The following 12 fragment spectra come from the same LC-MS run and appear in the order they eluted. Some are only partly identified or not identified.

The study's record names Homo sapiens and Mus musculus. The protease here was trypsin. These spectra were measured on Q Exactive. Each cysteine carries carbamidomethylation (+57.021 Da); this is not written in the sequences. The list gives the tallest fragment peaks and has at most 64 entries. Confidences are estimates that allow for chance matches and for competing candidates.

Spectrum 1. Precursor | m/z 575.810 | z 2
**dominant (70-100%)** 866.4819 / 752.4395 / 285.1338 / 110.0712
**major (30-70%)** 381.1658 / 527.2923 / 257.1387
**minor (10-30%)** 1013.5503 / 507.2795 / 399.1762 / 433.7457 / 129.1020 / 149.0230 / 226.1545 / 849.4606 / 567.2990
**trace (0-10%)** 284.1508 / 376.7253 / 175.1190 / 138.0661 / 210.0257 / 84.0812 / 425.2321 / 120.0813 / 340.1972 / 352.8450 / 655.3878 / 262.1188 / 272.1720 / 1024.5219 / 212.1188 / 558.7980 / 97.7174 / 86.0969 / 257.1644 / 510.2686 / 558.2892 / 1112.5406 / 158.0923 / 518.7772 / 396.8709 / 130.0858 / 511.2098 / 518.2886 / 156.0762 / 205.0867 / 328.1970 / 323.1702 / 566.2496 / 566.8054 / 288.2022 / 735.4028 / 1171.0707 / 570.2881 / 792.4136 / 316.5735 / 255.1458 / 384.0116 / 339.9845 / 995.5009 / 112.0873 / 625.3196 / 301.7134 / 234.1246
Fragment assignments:
mz,ion
175.1190,y1 +R
272.1720,y2 +P
527.2923,y5 +PAS
655.3878,y6 +K
328.1970,y6++
752.4395,y7 +P
376.7253,y7++
866.4819,y8 +N
433.7457,y8++
1013.5503,y9 +F
507.2795,y9++
285.1338,b2 +HF
399.1762,b3 +N
792.4136,b7
158.0923,y1-NH3
255.1458,y2-NH3
510.2686,y5-NH3
849.4606,y8-NH3
425.2321,y8-NH3++
381.1658,b3-H2O
257.1387,a2
566.8054,precursor-H2O++
567.2990,precursor-NH3++
226.1545,internal-PK
234.1246,internal-FN-CO
262.1188,internal-FN
340.1972,internal-NPK
84.0812,Imm-K-NH3
110.0712,Imm-H
112.0873,Imm-R-NH3
120.0813,Imm-F
Peptide candidates:
#1 HFNPKPASPR, probability 0.99
Chemical formula: C52H79N17O13 | Cleavages seen: 8 of 9 | Precursor neutral mass: 1149.605 Da

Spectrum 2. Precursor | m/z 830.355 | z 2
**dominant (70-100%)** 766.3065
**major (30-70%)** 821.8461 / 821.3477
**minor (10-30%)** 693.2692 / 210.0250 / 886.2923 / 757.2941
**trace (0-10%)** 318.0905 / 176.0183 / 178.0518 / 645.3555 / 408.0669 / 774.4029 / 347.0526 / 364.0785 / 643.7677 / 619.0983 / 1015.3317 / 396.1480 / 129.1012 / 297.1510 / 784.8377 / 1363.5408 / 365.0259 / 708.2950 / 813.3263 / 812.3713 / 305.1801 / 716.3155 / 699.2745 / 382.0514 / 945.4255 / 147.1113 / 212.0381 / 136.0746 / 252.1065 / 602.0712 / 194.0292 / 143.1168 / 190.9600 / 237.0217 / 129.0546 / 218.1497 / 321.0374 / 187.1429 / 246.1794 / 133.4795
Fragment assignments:
mz,ion
147.1113,y1 +K
645.3555,y5
774.4029,y6 +E
708.2950,y11++
396.1480,b3 +FPE[+21.9819]
886.2923,b7
1015.3317,b8 +E
693.2692,b11++ +VRD
757.2941,b12++ +Q
129.1012,y1-H2O
821.3477,precursor-H2O++
821.8461,precursor-H2O++ M+1
Peptide candidates:
#1 FPESCQDEVRDQK with a sodium ion in place of a proton (+21.982 Da); the site is not settled, probability 0.90
Precursor neutral mass: 1658.695 Da

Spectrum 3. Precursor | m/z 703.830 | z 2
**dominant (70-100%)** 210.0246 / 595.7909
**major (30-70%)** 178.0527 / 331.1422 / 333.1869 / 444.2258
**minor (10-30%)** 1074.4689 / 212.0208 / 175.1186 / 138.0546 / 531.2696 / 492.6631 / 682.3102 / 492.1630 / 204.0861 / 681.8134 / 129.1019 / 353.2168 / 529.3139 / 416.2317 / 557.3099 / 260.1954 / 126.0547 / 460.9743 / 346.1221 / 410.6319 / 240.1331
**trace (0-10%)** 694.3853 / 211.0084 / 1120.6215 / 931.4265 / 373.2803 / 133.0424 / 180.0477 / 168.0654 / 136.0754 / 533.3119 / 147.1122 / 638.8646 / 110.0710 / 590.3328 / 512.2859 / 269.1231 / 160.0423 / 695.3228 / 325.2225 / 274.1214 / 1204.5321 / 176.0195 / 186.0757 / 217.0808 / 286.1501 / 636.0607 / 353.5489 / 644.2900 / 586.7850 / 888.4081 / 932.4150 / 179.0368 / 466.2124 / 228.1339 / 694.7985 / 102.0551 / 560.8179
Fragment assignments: no ion series assigned
Peptide candidates: unknown
Precursor neutral mass: 1405.645 Da

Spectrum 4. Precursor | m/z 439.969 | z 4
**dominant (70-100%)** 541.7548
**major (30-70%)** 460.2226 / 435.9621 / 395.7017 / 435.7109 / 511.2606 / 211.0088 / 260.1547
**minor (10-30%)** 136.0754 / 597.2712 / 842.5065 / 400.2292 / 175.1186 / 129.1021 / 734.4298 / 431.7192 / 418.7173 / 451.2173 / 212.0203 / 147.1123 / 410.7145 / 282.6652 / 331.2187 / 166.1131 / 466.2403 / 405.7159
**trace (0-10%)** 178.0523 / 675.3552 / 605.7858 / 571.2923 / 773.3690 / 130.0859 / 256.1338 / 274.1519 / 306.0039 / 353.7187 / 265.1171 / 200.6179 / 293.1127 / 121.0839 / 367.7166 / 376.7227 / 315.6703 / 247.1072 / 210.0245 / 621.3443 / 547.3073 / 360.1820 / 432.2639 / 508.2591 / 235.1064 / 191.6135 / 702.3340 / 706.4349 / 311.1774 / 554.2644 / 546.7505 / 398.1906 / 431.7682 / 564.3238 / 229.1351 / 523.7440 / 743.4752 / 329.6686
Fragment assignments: no ion series assigned
Peptide candidates: unidentified
Precursor neutral mass: 1755.847 Da

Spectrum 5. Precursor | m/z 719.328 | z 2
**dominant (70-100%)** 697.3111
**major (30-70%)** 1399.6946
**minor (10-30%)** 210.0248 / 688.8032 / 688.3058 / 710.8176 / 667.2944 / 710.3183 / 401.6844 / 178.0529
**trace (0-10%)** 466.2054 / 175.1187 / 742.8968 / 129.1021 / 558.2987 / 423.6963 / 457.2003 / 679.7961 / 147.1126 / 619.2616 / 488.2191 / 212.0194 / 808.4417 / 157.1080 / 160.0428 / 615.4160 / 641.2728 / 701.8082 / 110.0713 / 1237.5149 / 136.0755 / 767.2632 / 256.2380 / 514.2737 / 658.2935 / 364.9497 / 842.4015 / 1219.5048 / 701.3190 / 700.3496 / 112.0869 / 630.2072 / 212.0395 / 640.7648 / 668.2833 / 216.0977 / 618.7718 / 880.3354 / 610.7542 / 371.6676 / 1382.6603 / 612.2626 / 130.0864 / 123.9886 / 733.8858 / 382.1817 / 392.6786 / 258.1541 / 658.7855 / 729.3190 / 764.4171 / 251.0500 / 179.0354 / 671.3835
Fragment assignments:
mz,ion
175.1187,y1 +R
558.2987,y5
671.3835,y6 +I
808.4417,y7 +H
630.2072,b5
767.2632,b6 +H
157.1080,y1-H2O
258.1541,y2-H2O
710.3183,precursor-H2O++
710.8176,precursor-NH3++
110.0713,Imm-H
112.0869,Imm-R-NH3
136.0755,Imm-Y
Peptide candidates:
#1 LGYEEHIPGQTR, carrying a calcium ion in place of two protons (+37.947 Da) at an undetermined site, probability 0.40
Precursor neutral mass: 1436.641 Da

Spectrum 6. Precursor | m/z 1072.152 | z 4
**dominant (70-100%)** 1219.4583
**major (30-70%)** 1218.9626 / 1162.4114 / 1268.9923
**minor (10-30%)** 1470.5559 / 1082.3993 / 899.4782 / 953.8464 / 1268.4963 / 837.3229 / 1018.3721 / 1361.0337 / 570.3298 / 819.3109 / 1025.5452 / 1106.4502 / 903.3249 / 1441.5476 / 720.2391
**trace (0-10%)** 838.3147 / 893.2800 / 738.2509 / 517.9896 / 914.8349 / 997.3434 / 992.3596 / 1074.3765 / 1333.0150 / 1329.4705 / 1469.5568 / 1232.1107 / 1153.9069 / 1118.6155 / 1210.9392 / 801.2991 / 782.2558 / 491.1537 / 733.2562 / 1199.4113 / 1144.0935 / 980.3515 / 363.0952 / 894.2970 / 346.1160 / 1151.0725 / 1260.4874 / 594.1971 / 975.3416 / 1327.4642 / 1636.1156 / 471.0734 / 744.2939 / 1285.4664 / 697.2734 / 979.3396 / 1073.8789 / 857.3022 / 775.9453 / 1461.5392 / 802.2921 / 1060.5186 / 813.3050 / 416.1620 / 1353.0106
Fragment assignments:
mz,ion
697.2734,y5
1329.4705,y10
903.3249,y13++ +CCR
1353.0106,y22-NH3++
Peptide candidates:
#1 M[+15.9949]VSSCCGSVCSDQSCGQGLGQESCCRPSCCQTTCCR selected as M+3, probability 0.50
#2 M[+15.9949]VSSCCGSVCSDQ[+0.9840]SCGQGLGQESCCRPSCCQTTCCR selected as M+2, probability 0.05
A deamidated peptide is hard to tell from a heavier isotope of the unmodified one.
Precursor neutral mass: 4284.579 Da (M+3 peak)

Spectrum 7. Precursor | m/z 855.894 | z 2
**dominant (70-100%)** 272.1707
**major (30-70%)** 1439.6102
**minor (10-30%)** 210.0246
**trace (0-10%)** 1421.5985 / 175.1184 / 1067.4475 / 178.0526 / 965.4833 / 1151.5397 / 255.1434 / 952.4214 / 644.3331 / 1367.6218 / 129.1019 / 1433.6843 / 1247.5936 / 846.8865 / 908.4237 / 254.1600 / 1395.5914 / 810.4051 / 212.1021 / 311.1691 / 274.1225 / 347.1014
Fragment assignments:
mz,ion
175.1184,y1 +R
272.1707,y2 +P
644.3331,y6
952.4214,b9
1067.4475,b10 +D
1439.6102,b14
254.1600,y2-H2O
255.1434,y2-NH3
1421.5985,b14-H2O
846.8865,precursor-H2O++
Peptide candidates:
#1 ELAETIASDDGTVDPR and a sodium ion in place of a proton (+21.982 Da), position not fixed by the fragments, probability 0.40
Precursor neutral mass: 1709.773 Da

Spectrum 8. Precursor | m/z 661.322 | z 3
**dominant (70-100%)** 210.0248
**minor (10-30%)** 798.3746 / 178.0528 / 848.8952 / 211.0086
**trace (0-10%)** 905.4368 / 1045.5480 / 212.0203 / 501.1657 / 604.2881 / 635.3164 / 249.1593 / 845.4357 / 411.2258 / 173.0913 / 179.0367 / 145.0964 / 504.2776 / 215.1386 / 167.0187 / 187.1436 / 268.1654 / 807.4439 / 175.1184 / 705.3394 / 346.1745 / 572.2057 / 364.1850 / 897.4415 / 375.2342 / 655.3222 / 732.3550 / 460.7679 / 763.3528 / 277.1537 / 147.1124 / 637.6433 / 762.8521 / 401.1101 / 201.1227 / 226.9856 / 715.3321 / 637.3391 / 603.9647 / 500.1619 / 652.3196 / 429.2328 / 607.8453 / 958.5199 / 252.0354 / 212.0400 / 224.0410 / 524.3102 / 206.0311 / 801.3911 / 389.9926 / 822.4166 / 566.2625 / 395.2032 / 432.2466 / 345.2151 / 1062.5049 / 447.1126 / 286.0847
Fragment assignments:
mz,ion
175.1184,y1 +R
375.2342,y3 +LS
504.2776,y4 +E
635.3164,y5 +M
798.3746,y6 +Y
762.8521,y13++
848.8952,y15++ +TA
566.2625,y15+++
905.4368,y16++ +L
637.6433,y17+++ +T
173.0913,b2 +AT
268.1654,b3-H2O
145.0964,a2
655.3222,precursor-H2O+++
346.1745,internal-TVY-H2O
364.1850,internal-TVY
763.3528,y13++ M+1
Peptide candidates:
#1 ATLTADKSSSTVYMELSR with a sodium ion in place of a proton (+21.982 Da); the site is not settled, probability 0.90
Precursor neutral mass: 1980.944 Da

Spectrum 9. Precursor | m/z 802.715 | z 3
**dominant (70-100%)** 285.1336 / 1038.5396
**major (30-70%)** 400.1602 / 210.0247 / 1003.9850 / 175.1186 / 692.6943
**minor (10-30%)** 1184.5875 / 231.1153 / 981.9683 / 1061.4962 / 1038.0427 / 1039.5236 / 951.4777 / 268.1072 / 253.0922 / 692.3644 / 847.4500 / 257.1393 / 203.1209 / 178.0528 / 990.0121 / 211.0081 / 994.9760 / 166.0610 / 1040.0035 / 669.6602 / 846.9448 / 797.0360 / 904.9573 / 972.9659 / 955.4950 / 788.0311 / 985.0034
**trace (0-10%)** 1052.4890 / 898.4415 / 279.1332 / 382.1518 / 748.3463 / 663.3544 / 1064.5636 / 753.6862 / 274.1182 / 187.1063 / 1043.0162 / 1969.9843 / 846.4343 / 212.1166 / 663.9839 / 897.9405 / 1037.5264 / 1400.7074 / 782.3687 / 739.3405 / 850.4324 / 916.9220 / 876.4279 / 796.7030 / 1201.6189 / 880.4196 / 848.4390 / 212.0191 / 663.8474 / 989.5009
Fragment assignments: no ion series assigned
Peptide candidates: no reliable match
Precursor neutral mass: 2405.123 Da

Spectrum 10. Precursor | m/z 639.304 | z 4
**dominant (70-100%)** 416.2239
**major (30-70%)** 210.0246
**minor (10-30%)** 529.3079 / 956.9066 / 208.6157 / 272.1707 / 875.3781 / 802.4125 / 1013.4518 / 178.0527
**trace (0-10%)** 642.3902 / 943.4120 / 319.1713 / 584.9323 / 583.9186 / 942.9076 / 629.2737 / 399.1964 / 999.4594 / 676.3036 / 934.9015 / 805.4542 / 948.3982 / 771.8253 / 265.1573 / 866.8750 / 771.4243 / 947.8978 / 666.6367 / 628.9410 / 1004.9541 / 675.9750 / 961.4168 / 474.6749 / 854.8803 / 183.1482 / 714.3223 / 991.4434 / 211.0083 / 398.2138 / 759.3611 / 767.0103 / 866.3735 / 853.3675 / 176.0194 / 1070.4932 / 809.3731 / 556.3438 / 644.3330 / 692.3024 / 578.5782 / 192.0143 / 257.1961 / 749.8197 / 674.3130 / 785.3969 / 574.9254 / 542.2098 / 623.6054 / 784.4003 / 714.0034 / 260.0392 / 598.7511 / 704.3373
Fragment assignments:
mz,ion
319.1713,y3 +GSR
416.2239,y4 +P
208.6157,y4++
529.3079,y5 +L
265.1573,y5++
642.3902,y6 +I
805.4542,y7 +Y
771.8253,y13++
809.3731,y21+++
257.1961,b2 +KK
556.3438,b5 +GLE
802.4125,b7 +MD
875.3781,b15++
583.9186,b15+++
956.9066,b16++ +Y
1013.4518,b17++ +I
675.9750,b17+++
398.2138,y4-H2O
399.1964,y4-NH3
784.4003,b7-H2O
866.3735,b15-H2O++
947.8978,b16-H2O++
948.3982,b16-NH3++
676.3036,b17+++ M+1
866.8750,b15-H2O++ M+1
Peptide candidates:
#1 KKGLEMDPIDCTPPEYILPGSR + a calcium ion in place of two protons (+37.947 Da) (site open), probability 0.40
Precursor neutral mass: 2553.187 Da

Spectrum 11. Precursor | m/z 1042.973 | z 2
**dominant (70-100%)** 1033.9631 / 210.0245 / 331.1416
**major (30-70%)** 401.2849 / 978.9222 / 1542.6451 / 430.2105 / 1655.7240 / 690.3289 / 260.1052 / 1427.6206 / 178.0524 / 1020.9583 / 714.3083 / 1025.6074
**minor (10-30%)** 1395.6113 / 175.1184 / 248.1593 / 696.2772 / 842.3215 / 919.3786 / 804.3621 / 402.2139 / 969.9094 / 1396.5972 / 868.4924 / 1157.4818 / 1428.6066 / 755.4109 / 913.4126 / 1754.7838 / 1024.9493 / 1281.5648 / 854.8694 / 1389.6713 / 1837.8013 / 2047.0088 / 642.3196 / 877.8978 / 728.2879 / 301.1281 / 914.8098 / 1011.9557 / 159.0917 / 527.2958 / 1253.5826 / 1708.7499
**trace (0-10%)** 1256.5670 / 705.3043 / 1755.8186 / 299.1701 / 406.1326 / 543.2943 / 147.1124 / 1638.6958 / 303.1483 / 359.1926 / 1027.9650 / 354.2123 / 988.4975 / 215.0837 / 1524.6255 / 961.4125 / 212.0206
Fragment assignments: no ion series assigned
Peptide candidates: unknown
Precursor neutral mass: 2083.931 Da

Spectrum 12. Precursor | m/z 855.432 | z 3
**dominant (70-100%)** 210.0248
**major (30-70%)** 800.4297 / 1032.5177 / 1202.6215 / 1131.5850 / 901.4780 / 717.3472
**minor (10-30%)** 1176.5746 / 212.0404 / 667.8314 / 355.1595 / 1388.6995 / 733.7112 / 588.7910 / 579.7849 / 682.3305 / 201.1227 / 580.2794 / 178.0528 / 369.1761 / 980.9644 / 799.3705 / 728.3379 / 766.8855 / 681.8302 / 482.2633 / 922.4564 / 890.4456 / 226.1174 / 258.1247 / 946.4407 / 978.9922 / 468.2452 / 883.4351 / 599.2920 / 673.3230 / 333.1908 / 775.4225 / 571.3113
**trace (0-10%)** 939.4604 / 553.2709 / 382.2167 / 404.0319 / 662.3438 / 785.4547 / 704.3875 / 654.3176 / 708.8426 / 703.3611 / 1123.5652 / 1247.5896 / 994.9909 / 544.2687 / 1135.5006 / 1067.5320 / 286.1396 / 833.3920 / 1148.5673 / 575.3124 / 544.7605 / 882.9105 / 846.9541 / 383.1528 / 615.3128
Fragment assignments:
mz,ion
333.1908,y2 +WK
575.3124,y4 +EL
800.4297,y6 +PQ
901.4780,y7 +T
1032.5177,y8 +M
1131.5850,y9 +V
1202.6215,y10 +A
1388.6995,y11 +W
994.9909,y18++
226.1174,b2 +KN[-17.0265]
382.2167,b3 +R
704.3875,b7
775.4225,b8 +A
890.4456,b9 +D
553.2709,b11++ +NT
1176.5746,b12 +A
588.7910,b12++
681.8302,b13++ +W
717.3472,b14++ +A
766.8855,b15++ +V
544.2687,b11-H2O++
544.7605,b11-NH3++
579.7849,b12-H2O++
580.2794,b12-NH3++
673.3230,b13-NH3++
708.8426,b14-NH3++
922.4564,b18-H2O++
258.1247,internal-AW
355.1595,internal-PQE
468.2452,internal-PQEL
682.3305,b13++ M+1
Peptide candidates:
#1 KN[-17.0265]RPPGAADNTAWAVMTPQELWK, probability 0.60
Precursor neutral mass: 2563.274 Da